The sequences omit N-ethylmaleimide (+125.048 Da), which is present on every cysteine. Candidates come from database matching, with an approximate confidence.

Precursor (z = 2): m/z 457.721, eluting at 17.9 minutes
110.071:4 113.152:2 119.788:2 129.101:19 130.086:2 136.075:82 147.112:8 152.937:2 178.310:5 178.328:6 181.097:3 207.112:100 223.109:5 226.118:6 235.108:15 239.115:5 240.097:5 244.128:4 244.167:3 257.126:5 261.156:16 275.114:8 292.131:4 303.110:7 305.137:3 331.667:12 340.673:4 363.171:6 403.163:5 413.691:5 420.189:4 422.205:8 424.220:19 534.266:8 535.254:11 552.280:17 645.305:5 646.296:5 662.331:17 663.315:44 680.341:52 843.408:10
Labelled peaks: 147.112 y_1 | 261.156 y_2 | 424.220 y_3 | 552.280 y_4 | 680.341 y_5 | 340.673 y_5²⁺ | 843.408 y_6 | 422.205 y_6²⁺ | 235.108 b_2 | 363.171 b_3 | 129.101 y_1-H2O | 130.086 y_1-NH3 | 244.128 y_2-NH3 | 534.266 y_4-H2O | 535.254 y_4-NH3 | 663.315 y_5-NH3 | 413.691 y_6-NH3²⁺ | 207.112 a_2 | 257.126 internal QQ | 292.131 internal YQ | 420.189 internal YQQ | 136.075 immonium Y
Possible sequences:
1. AYQQYNK, very strong, 99%
Calculated mass: 913.4294 Da
Explained intensity: 80%
Bonds covered: 6 of 6
Peptide ends: one end was not made by the enzyme
Residues the ladder does not order: none

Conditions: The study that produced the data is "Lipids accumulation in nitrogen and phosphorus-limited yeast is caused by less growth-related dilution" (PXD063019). Organisms in this study: Yarrowia lipolytica and Rhodotorula toruloides. Experimental condition: strain: IFO0880; material: cells; method: label-free data-dependent acquisition, Orbitrap Fusion Lumos. Enzyme: trypsin. The fragmentation method was HCD.